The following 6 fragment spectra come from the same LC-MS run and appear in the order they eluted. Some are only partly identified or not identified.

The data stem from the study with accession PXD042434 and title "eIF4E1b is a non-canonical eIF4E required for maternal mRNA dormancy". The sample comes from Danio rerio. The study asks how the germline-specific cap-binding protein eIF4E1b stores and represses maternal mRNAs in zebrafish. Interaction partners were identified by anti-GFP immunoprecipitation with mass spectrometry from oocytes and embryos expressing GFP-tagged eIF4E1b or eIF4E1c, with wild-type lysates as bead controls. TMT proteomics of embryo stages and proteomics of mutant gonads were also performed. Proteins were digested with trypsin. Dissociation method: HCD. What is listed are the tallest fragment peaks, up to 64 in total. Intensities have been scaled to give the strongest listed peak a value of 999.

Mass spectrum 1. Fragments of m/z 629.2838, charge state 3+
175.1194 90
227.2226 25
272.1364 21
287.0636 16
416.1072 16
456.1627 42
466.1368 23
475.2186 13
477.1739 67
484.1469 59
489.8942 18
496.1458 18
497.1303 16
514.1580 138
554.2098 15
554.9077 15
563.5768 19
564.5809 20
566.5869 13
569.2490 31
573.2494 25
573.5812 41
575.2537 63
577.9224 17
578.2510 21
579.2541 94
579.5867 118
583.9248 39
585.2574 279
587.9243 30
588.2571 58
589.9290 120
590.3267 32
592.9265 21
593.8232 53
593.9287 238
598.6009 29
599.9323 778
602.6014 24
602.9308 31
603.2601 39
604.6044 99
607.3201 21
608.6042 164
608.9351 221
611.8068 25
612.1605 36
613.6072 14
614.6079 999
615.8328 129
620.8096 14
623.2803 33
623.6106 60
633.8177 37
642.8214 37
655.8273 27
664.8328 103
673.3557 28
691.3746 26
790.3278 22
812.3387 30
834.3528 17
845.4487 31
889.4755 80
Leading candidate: STGEQDQGRPTTSTLNR + a calcium ion in place of two protons (+37.947 Da) (site open) [0.40]
Interpreted peaks:
| m/z | ion |
|---|---|
| 615.8328 | y11(2+) |
| 664.8328 | y12-NH3(2+) |
| 175.1194 | y1 |
| 889.4755 | y8 |
| 623.6106 | prec-NH3(3+) |
| 623.2803 | prec-H2O(3+) |
| 590.3267 | y5 |
| 691.3746 | y6 |
| 607.3201 | y11-NH3(2+) |
| 272.1364 | y2-NH3 |
| 566.5869 | y15(3+) |

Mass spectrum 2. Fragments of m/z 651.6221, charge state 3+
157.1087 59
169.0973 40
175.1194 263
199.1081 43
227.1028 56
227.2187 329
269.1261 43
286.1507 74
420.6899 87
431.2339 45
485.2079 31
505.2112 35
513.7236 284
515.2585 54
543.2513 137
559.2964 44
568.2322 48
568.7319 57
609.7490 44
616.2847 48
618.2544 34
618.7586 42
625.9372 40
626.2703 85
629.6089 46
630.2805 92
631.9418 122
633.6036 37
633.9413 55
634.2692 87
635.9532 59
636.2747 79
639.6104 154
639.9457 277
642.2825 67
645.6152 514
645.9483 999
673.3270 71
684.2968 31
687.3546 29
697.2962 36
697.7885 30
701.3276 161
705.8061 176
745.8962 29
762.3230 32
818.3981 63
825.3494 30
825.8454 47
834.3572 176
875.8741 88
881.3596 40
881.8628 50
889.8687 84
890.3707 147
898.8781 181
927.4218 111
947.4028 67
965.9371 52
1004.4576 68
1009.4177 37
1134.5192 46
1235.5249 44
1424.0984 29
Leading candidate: REGAESAPEGEMQQQQR plus a sodium ion in place of a proton (+21.982 Da), site not determined [0.90]
Interpreted peaks:
| m/z | ion |
|---|---|
| 645.9483 | prec-NH3(3+) |
| 645.6152 | prec-H2O(3+) |
| 513.7236 | y8(2+) |
| 175.1194 | y1 |
| 898.8781 | y16(2+) |
| 705.8061 | y12(2+) |
| 834.3572 | y15(2+) |
| 701.3276 | b7 |
| 890.3707 | y16-NH3(2+) |
| 543.2513 | b5 |
| 927.4218 | b9 |
| 630.2805 | b6 |
| 889.8687 | b16(2+) |
| 286.1507 | b2 |
| 673.3270 | a7 |
| 818.3981 | y6 |
| 157.1087 | y1-H2O |
| 568.7319 | b11(2+) M+1 |
| 227.1028 | int(PE) |
| 515.2585 | a5 |
| 881.8628 | b16-NH3(2+) M+1 |
| 568.2322 | b11(2+) |
| 825.8454 | b15(2+) |
| 431.2339 | y3 |
| 559.2964 | y4 |
| 1235.5249 | y10-NH3 |
| 199.1081 | int(PE-CO) |
| 269.1261 | b2-NH3 |
| 618.7586 | y10-NH3(2+) M+1 |
| 169.0973 | int(AP) |
| 881.3596 | b16-NH3(2+) |
| 1009.4177 | y8-NH3 |
| 697.2962 | y12-NH3(2+) |
| 505.2112 | y8-NH3(2+) |
| 618.2544 | y10-NH3(2+) |
| 684.2968 | b7-NH3 |
| 485.2079 | y7(2+) |
| 697.7885 | b13(2+) |
| 825.3494 | y15-H2O(2+) |
| 687.3546 | y5 |

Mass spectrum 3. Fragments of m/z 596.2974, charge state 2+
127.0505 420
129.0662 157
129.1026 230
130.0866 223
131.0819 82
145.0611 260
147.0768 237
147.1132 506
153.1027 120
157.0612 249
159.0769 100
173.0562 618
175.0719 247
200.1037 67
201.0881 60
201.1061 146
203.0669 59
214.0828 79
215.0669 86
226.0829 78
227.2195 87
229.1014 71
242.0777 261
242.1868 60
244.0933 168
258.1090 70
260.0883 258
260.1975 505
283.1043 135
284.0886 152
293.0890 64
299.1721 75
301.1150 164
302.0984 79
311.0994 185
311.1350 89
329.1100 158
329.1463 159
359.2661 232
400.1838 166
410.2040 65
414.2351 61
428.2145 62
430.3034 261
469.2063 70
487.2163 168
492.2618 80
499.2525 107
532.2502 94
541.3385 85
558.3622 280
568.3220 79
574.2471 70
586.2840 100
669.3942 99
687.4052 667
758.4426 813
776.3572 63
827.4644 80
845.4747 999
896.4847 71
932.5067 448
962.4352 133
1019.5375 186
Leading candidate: GDSSSAQ[+0.9840]QAVLK [0.98]
Interpreted peaks:
| m/z | ion |
|---|---|
| 845.4747 | y8 |
| 758.4426 | y7 |
| 687.4052 | y6 |
| 173.0562 | b2 |
| 147.1132 | y1 |
| 260.1975 | y2 |
| 932.5067 | y9 |
| 558.3622 | y5 |
| 242.0777 | b3-H2O |
| 430.3034 | y4 |
| 145.0611 | a2 |
| 260.0883 | b3 |
| 157.0612 | int(SS-H2O) |
| 175.0719 | int(SS) |
| 147.0768 | int(SS-CO) |
| 359.2661 | y3 |
| 129.1026 | y1-H2O |
| 130.0866 | y1-NH3 |
| 1019.5375 | y10 |
| 400.1838 | int(AQ[+0.9840]QA) |
| 329.1463 | int(AQ[+0.9840]Q) |
| 329.1100 | b4-H2O |
| 159.0769 | int(SA) |
| 541.3385 | y5-NH3 |
| 131.0819 | int(SA-CO) |
| 827.4644 | y8-H2O |
| 299.1721 | int(QAV) |
| 258.1090 | int(Q[+0.9840]Q) |
| 200.1037 | int(QA) |
| 428.2145 | int(Q[+0.9840]QAV) |
| 414.2351 | y8-H2O(2+) |
| 201.0881 | int(AQ[+0.9840]) |
| 242.1868 | y2-H2O |
| 203.0669 | int(DS) |

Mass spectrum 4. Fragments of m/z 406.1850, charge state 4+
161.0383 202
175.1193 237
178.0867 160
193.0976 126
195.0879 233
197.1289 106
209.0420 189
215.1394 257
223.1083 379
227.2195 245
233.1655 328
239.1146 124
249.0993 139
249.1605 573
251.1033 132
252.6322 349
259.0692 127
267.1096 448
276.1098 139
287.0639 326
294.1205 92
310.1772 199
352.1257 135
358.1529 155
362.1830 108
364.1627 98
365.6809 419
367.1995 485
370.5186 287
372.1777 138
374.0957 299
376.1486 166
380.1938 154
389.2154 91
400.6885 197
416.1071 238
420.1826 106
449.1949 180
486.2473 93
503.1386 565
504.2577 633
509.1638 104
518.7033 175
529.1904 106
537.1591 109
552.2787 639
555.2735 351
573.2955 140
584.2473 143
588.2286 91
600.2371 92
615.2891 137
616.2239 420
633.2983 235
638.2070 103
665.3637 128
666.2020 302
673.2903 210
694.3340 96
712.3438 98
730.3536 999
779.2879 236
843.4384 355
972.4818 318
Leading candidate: LYSC[+45.9877]HELPQ[+0.9840]HGYK [0.90]
Interpreted peaks:
| m/z | ion |
|---|---|
| 730.3536 | y6 |
| 504.2577 | y4 |
| 249.1605 | a2 |
| 503.1386 | int(SC[+45.9877]HE) |
| 367.1995 | y3 |
| 365.6809 | y6(2+) |
| 843.4384 | y7 |
| 555.2735 | y9(2+) |
| 252.6322 | y4(2+) |
| 972.4818 | y8 |
| 374.0957 | int(SC[+45.9877]H) |
| 370.5186 | y9(3+) |
| 416.1071 | int(C[+45.9877]HE) |
| 779.2879 | b6 |
| 633.2983 | y5 |
| 673.2903 | y11(2+) |
| 310.1772 | y2 |
| 449.1949 | y11(3+) |
| 358.1529 | int(HGY) |
| 380.1938 | int(HEL) |
| 584.2473 | int(PQ[+0.9840]HGY) |
| 537.1591 | int(YSC[+45.9877]H) |
| 362.1830 | int(HEL-H2O) |
| 420.1826 | y10(3+) |
| 529.1904 | int(C[+45.9877]HEL) |
| 364.1627 | int(PQ[+0.9840]H) |
| 486.2473 | y4-H2O |

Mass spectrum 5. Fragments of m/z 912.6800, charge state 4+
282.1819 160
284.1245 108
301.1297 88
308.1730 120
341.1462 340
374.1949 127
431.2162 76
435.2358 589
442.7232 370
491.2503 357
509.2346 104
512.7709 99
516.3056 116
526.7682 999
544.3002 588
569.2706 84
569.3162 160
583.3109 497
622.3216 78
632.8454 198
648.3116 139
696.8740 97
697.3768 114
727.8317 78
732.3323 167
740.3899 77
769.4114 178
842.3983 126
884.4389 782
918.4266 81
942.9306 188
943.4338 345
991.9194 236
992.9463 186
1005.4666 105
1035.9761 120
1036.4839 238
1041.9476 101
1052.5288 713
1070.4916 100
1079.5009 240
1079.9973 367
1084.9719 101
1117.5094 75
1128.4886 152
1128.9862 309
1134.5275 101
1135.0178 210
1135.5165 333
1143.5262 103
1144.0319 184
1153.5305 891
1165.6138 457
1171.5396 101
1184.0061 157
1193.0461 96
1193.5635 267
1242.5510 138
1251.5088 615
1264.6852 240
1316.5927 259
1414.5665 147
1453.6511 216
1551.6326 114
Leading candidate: VHHGLPQDPAIVQSSVGTSSVHYPSQSSYS[+79.9663]PYR [0.60] or VHHGLPQDPAIVQSSVGTSSVHYPSQSS[+79.9663]YSPYR [0.20] or VHHGLPQDPAIVQSSVGTSSVHYPSQS[+79.9663]SYSPYR [0.15]
Same sequence; the site is what is uncertain.
Interpreted peaks (best match):
| m/z | ion |
|---|---|
| 526.7682 | b10(2+) |
| 1153.5305 | y10-H3PO4 |
| 884.4389 | b8 |
| 1052.5288 | b10 |
| 1251.5088 | y10 |
| 435.2358 | y3 |
| 544.3002 | b5 |
| 583.3109 | b11(2+) |
| 1165.6138 | b11 |
| 442.7232 | b8(2+) |
| 1079.9973 | y20-H3PO4(2+) M+1 |
| 491.2503 | b9(2+) |
| 943.4338 | y17-H3PO4(2+) M+1 |
| 341.1462 | int(PQD) |
| 1128.9862 | y20(2+) M+1 |
| 1316.5927 | y11-H3PO4 |
| 1079.5009 | y20-H3PO4(2+) |
| 1264.6852 | b12 |
| 1036.4839 | y19-H3PO4(2+) M+1 |
| 991.9194 | y17(2+) |
| 1453.6511 | y12-H3PO4 |
| 632.8454 | b12(2+) |
| 942.9306 | y17-H3PO4(2+) |
| 1144.0319 | y21-H3PO4(2+) M+1 |
| 769.4114 | b7 |
| 282.1819 | int(PAI) |
| 1184.0061 | y21-NH3(2+) |
| 1128.4886 | y20(2+) |
| 1414.5665 | y11 |
| 374.1949 | b3 |
| 308.1730 | int(HGL) |
| 1035.9761 | y19-H3PO4(2+) |
| 516.3056 | a5 |
| 697.3768 | b13(2+) M+1 |
| 1551.6326 | y12 |
| 284.1245 | int(DPA) |
| 509.2346 | int(PQDPA) |
| 1143.5262 | y21-H3PO4(2+) |
| 1084.9719 | y19(2+) |
| 696.8740 | b13(2+) |
| 301.1297 | int(HY) |
| 622.3216 | int(PQDPAI) |
| 740.3899 | b14(2+) |
| 431.2162 | b4 |

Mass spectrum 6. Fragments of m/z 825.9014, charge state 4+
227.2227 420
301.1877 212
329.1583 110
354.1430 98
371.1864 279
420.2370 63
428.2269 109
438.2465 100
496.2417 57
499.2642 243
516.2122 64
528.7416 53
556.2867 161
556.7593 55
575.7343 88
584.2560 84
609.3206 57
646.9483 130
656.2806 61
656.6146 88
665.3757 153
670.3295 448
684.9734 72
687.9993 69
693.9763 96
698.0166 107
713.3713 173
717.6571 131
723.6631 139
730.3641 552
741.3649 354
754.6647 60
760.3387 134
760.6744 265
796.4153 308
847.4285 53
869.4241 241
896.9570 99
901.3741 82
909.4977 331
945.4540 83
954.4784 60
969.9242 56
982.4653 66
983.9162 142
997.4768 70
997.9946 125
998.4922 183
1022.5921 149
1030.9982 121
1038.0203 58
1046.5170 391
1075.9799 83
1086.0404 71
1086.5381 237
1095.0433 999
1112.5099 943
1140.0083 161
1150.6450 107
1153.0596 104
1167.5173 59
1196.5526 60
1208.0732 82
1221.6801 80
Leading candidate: unidentified